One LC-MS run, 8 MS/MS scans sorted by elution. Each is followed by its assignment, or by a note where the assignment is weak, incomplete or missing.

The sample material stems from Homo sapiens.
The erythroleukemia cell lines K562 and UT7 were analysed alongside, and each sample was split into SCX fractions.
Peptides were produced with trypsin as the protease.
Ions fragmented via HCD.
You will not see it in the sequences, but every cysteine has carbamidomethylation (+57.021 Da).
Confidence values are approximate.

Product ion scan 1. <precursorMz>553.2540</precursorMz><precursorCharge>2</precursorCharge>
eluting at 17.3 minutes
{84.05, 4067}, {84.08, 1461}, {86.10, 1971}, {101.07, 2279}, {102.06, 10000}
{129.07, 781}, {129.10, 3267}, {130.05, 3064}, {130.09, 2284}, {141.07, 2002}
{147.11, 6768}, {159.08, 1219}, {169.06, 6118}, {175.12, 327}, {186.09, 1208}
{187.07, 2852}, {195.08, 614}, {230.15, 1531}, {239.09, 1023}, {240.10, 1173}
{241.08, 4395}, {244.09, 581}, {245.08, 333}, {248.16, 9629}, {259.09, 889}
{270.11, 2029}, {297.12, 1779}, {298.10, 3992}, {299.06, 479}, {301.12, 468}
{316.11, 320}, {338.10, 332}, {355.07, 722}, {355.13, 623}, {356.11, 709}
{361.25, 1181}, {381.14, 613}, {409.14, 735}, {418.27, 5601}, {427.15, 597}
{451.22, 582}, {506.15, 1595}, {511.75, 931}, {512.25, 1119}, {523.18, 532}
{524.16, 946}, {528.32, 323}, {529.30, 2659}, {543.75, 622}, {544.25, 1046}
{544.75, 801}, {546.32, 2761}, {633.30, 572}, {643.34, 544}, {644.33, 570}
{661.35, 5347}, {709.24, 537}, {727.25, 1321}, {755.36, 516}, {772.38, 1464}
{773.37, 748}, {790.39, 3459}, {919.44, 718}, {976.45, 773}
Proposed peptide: EGQ(+0.98)EDQGLTK
Posterior probability: 0.99
Bond coverage: 9 of 9
Order taken from the database: none
Peak annotations:
  84.05 Imm-E-18
  84.08 Imm-K-17
  86.10 Imm-L/I
  101.07 Imm-Q
  102.06 a1
  129.10 y1-18
  130.09 y1-17
  147.11 y1
  159.08 a2
  169.06 b2-18
  186.09 int. QG
  187.07 b2
  230.15 y2-18
  241.08 int. Q(+0.98)E-18
  244.09 int. DQ
  245.08 int. ED
  248.16 y2
  259.09 int. Q(+0.98)E
  298.10 b3-18
  301.12 int. DQG
  316.11 b3
  361.25 y3
  418.27 y4
  427.15 b4-18
  451.22 y8-18(2+)
  528.32 y5-18
  529.30 y5-17
  544.25 parent-18(2+)
  546.32 y5
  643.34 y6-18
  644.33 y6-17
  661.35 y6
  727.25 b7-18
  772.38 y7-18
  773.37 y7-17
  790.39 y7
  919.44 y8
  976.45 y9

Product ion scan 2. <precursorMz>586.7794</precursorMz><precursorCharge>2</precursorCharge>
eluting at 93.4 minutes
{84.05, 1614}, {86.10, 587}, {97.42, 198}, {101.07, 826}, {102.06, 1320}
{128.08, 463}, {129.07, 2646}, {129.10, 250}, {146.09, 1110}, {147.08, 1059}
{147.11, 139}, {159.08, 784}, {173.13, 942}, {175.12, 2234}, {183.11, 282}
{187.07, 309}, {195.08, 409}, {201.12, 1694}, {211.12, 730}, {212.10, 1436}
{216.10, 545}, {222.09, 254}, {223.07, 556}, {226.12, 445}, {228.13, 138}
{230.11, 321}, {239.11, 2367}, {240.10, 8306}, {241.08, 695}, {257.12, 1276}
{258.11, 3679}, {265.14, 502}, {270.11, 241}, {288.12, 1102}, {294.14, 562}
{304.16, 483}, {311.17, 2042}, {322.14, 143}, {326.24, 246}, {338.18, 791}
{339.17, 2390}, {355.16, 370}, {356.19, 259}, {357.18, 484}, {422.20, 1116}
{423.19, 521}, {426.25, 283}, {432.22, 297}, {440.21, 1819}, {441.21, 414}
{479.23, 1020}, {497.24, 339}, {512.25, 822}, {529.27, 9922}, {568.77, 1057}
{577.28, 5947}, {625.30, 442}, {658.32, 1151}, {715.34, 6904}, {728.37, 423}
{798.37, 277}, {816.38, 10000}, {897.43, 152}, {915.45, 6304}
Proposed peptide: QQVTGEPQER at M+1
Posterior probability: 0.55
Competing matches: Q(+0.98)QVTGEPQER (0.30)
Peak annotations, taking the likeliest candidate:
  84.05 Imm-E-18
  101.07 a1
  102.06 Imm-E
  159.08 int. TG
  173.13 int. VT-28
  175.12 y1
  183.11 int. VT-18
  187.07 int. GE
  201.12 int. VT
  226.12 int. PQ
  228.13 int. QV
  230.11 int. QE-28
  239.11 b2-18
  240.10 b2-17
  257.12 b2
  258.11 int. QE
  270.11 int. TGE-18
  288.12 int. TGE
  304.16 y2
  338.18 b3-18
  339.17 b3-17
  355.16 int. EPQ
  356.19 b3
  432.22 y3
  440.21 b4-17
  497.24 b5-17
  512.25 y4-17
  529.27 y4
  577.28 parent-18(2+)
  625.30 b6-18
  658.32 y5
  715.34 y6
  798.37 y7-18
  816.38 y7
  915.45 y8

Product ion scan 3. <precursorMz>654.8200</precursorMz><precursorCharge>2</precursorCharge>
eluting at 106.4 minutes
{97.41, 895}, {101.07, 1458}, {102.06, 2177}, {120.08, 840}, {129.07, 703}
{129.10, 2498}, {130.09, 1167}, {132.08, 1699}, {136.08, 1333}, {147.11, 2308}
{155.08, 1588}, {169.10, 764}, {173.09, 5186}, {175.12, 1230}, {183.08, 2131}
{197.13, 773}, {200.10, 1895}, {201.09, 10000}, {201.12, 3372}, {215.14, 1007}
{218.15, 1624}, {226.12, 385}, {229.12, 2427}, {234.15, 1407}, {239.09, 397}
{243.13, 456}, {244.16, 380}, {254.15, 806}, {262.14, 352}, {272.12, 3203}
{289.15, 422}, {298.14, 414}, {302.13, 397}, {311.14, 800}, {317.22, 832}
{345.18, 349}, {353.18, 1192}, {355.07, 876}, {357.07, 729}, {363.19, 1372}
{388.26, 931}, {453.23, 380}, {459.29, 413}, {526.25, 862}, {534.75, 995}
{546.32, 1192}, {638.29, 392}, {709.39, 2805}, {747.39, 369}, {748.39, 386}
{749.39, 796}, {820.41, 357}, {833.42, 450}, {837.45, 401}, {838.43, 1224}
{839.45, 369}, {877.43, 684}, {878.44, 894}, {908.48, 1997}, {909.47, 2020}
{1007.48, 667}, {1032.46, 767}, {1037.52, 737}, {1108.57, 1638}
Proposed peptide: AEAQAQ(+0.98)YSAAVAK
Posterior probability: 0.50
Competing matches: AEAQ(+0.98)AQYSAAVAK (0.40)
Peak annotations, taking the likeliest candidate:
  101.07 Imm-Q
  102.06 Imm-E
  129.10 y1-18
  130.09 y1-17
  136.08 Imm-Y
  147.11 y1
  173.09 a2
  183.08 b2-18
  200.10 int. AQ
  201.09 b2
  201.12 y2-17
  218.15 y2
  272.12 b3
  317.22 y3
  388.26 y4
  459.29 y5
  546.32 y6
  709.39 y7
  820.41 y8-18
  838.43 y8
  909.47 y9
  1037.52 y10
  1108.57 y11

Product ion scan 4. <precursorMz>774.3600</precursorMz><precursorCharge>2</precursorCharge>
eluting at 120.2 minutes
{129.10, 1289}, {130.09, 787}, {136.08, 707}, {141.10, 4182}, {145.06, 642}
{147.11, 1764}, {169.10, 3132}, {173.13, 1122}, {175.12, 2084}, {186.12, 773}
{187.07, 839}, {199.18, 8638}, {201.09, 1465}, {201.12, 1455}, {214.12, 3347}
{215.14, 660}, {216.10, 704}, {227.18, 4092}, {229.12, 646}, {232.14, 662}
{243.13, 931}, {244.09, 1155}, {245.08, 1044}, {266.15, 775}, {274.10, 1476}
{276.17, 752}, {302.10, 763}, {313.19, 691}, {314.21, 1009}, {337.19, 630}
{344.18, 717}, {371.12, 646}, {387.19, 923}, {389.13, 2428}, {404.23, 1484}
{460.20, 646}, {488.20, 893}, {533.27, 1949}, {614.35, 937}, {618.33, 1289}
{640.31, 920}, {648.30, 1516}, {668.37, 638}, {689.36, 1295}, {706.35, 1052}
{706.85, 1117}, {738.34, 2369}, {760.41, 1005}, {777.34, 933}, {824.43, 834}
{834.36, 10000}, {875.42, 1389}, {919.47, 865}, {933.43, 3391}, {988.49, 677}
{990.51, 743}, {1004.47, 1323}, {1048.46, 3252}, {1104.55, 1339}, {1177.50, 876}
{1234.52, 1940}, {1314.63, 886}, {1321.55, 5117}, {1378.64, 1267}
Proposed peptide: LLSGEDVGQ(+0.98)DEGATR
Posterior probability: 0.99
Bond coverage: 12 of 14
Order taken from the database: G12-A13
Peak annotations:
  145.06 int. SG
  173.13 int. LS-28
  175.12 y1
  187.07 int. GE
  199.18 a2
  201.12 int. LS
  227.18 b2
  245.08 int. ED
  274.10 int. SGE
  276.17 y2
  302.10 int. GED
  314.21 b3
  387.19 int. LSGE
  389.13 int. SGED
  404.23 y4
  533.27 y5
  648.30 y6
  777.34 y7
  834.36 y8
  933.43 y9
  1048.46 y10
  1177.50 y11
  1234.52 y12
  1321.55 y13

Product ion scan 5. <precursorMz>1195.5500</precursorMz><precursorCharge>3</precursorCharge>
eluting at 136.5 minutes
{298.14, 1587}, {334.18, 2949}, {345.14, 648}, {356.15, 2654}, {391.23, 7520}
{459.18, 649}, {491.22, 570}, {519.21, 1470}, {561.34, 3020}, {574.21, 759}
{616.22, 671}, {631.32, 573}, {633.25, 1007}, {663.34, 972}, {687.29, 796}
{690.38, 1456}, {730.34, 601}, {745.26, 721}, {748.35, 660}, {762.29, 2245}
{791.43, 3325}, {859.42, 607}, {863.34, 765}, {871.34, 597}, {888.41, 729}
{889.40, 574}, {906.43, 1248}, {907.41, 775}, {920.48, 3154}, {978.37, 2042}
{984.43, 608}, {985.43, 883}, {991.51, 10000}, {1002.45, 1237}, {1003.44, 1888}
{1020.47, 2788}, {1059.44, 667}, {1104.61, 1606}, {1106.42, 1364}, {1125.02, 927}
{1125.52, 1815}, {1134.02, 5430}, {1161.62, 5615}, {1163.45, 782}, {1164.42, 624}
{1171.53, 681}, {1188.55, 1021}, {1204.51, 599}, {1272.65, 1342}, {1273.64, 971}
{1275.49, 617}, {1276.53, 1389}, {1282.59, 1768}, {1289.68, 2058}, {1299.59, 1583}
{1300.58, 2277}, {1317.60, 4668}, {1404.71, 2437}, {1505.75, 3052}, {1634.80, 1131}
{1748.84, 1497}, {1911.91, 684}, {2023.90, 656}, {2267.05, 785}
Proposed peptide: GYILDTDQNPAEPEEYNETDQGIAETEGLFPK at M+1
Posterior probability: 0.90
Bond coverage: 20 of 31
Order taken from the database: G1-I3, L4-T6, D7-Q8, P10-A11, P13-E15, G28-L29, F30-K32
Peak annotations:
  298.14 int. PAE
  334.18 b3
  345.14 int. TDQ
  356.15 int. EPE
  391.23 y3
  459.18 int. TDQN
  519.21 int. PEEY
  561.34 y5
  633.25 int. PEEYN
  663.34 b6
  690.38 y6
  762.29 int. PEEYNE
  791.43 y7
  888.41 b8-18
  889.40 b8-17
  906.43 b8
  920.48 y8
  991.51 y9
  1002.45 b9-18
  1003.44 b9-17
  1020.47 b9
  1104.61 y10
  1125.02 y20-18(2+)
  1125.52 y20-17(2+)
  1134.02 y20(2+)
  1161.62 y11
  1171.53 b11-17
  1188.55 b11
  1272.65 y12-17
  1282.59 y23(2+)
  1289.68 y12
  1299.59 b12-18
  1300.58 b12-17
  1317.60 b12
  1404.71 y13
  1505.75 y14
  1634.80 y15
  1748.84 y16
  1911.91 y17
  2023.90 y18-17
  2267.05 y20

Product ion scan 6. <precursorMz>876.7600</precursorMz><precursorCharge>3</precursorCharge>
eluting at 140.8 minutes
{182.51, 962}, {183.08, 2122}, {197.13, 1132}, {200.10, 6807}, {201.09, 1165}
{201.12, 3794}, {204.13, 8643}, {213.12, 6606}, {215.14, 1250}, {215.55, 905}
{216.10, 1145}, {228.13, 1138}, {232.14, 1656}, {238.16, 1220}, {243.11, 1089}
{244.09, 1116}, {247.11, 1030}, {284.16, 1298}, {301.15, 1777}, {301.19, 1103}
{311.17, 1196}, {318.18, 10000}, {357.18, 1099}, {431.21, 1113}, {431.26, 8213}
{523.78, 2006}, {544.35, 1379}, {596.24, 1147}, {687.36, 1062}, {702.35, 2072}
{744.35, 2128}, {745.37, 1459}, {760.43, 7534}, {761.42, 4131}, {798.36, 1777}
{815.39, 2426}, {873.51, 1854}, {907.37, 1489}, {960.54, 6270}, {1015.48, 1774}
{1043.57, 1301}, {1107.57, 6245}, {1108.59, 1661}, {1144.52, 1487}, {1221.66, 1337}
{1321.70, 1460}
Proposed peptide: AQNSTELAAEEYTLM(+15.99)SIDTIINGK
Posterior probability: 0.99
Bond coverage: 14 of 23
Order taken from the database: A1-Q2, N3-L7, A9-E10, T13-L14, D18-T19, G23-K24
Peak annotations:
  183.08 b2-17
  197.13 int. TL-18
  200.10 b2
  201.09 int. AE
  201.12 int. SI
  204.13 y2
  215.14 int. TL
  228.13 int. IN
  243.11 int. QN
  301.15 y3-17
  318.18 y3
  431.26 y4
  544.35 y5
  744.35 b7
  760.43 y7
  798.36 b8-17
  815.39 b8
  873.51 y8
  960.54 y9
  1015.48 b10
  1043.57 y10-64
  1107.57 y10
  1144.52 b11
  1321.70 y12

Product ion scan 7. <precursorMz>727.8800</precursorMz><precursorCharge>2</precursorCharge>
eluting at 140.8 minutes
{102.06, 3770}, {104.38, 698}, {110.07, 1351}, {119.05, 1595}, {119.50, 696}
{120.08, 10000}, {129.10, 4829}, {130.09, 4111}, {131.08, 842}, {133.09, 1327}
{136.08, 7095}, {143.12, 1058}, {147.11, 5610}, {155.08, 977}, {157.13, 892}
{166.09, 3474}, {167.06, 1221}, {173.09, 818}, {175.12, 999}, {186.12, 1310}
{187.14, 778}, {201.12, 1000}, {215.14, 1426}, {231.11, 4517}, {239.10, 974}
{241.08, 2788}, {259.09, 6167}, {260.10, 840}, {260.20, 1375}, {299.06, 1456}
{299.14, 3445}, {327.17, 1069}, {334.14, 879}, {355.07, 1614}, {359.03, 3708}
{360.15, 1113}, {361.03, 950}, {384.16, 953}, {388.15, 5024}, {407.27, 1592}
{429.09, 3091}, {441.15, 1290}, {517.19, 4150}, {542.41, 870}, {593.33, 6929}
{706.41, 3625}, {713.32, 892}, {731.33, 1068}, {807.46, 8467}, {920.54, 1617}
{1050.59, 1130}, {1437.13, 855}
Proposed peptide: QFEELTLGEFLK at M+1
Posterior probability: 0.60
Competing matches: Q(+0.98)FEELTLGEFLK (0.25)
Peak annotations, taking the likeliest candidate:
  102.06 Imm-E
  120.08 Imm-F
  129.10 y1-18
  130.09 y1-17
  147.11 y1
  187.14 int. LT-28
  215.14 int. LT
  260.20 y2
  334.14 int. GEF
  388.15 b3-17
  407.27 y3
  517.19 b4-17
  593.33 y5
  706.41 y6
  731.33 b6-17
  807.46 y7
  920.54 y8

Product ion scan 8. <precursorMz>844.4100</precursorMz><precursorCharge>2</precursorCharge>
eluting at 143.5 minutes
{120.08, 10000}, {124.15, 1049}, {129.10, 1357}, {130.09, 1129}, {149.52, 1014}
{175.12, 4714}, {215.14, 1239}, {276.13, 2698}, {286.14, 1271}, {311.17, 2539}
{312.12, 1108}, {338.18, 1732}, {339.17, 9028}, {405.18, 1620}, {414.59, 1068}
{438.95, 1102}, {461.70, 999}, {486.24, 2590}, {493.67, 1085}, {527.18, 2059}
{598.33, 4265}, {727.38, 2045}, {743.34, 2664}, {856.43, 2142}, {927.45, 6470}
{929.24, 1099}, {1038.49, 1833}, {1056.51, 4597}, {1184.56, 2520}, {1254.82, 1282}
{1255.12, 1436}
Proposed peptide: QNLFQEAEEFLYR at M+1
Posterior probability: 0.85
Bond coverage: 8 of 12
Order taken from the database: Q1-F4, F10-L11
Peak annotations:
  120.08 Imm-F
  175.12 y1
  276.13 int. FQ
  338.18 y2
  339.17 b3-17
  405.18 int. FQE
  486.24 b4-17
  598.33 y4
  727.38 y5
  743.34 b6-17
  856.43 y6
  927.45 y7
  1038.49 y8-18
  1056.51 y8
  1184.56 y9